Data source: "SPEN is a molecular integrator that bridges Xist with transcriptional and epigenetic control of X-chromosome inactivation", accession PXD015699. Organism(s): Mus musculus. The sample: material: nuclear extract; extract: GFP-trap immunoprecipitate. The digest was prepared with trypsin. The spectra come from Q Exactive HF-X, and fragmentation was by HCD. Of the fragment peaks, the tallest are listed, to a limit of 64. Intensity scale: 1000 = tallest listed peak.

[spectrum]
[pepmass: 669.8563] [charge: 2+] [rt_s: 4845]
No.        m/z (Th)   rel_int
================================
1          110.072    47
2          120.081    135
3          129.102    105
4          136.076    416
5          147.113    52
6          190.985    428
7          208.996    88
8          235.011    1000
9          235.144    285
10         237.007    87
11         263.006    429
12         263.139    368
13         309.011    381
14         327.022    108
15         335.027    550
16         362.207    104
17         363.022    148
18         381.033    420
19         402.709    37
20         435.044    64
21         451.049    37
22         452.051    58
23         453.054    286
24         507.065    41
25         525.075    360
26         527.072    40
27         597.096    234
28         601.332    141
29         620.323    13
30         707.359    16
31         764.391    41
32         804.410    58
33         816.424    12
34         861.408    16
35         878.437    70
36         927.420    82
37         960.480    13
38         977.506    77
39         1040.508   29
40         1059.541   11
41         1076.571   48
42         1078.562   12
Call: VYVYPQQKGEK
Confidence: 99%
Mods: none
Theoretical neutral mass: 1337.6980 Da
Mass error: +0.1 ppm
Explained intensity: 23%
Bonds covered: 5 of 10
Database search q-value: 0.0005
From protein: Exostosin-1 (Ext1, P97464)
Location: 116-126
Taxon: Mus musculus
Residues whose order the peaks leave open: Y4-Q7, K8-E10
Annotated peaks: imm(Y) at 136.076, b2 at 263.139, a2 at 235.144, y1-H2O at 129.102, b3 at 362.207, y8 at 977.506, b7 at 878.437, y1 at 147.113, y9 at 1076.571, b7-NH3 at 861.408, y10++ at 620.323, y8-NH3 at 960.480, y9-NH3 at 1059.541